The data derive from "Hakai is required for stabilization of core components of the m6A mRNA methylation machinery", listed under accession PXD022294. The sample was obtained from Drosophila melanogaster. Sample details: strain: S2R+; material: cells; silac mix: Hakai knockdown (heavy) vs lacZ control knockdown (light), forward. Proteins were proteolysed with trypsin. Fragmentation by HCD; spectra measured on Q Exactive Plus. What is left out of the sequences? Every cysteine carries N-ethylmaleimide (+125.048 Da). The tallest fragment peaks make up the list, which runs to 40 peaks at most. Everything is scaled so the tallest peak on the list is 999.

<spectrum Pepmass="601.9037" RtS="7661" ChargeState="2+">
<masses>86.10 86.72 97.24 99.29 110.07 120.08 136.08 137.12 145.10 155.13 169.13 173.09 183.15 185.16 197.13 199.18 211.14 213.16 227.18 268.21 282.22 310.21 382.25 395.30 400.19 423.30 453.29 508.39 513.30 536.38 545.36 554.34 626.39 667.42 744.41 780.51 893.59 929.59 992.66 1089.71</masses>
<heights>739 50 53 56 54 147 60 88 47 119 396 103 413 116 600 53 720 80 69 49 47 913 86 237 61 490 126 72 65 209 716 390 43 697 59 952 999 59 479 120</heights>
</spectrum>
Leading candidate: LPVILITANLK(+8)
Assignment confidence: 0.99
Alternative assignments: none in contention
Formula: C51[13C]6H103N11[15N]2O14
Calculated mass: 1201.7889 Da
Precursor error: +3.2 ppm
Matched intensity: 93%
Bonds covered: 10 of 10
Order not shown by the fragments: none
Fragment annotation:
155.13	y1
268.21	y2
382.25	y3
453.29	y4
554.34	y5
667.42	y6
780.51	y7
893.59	y8
992.66	y9
1089.71	y10
545.36	y10(2+)
211.14	b2
310.21	b3
423.30	b4
536.38	b5
137.12	y1-18
183.15	a2
282.22	a3
395.30	a4
508.39	a5
145.10	int. TA-28
169.13	int. PV-28
173.09	int. TA
185.16	int. VI-28
197.13	int. PV
199.18	int. IL-28
213.16	int. VI
227.18	int. IL
86.10	Imm-L/I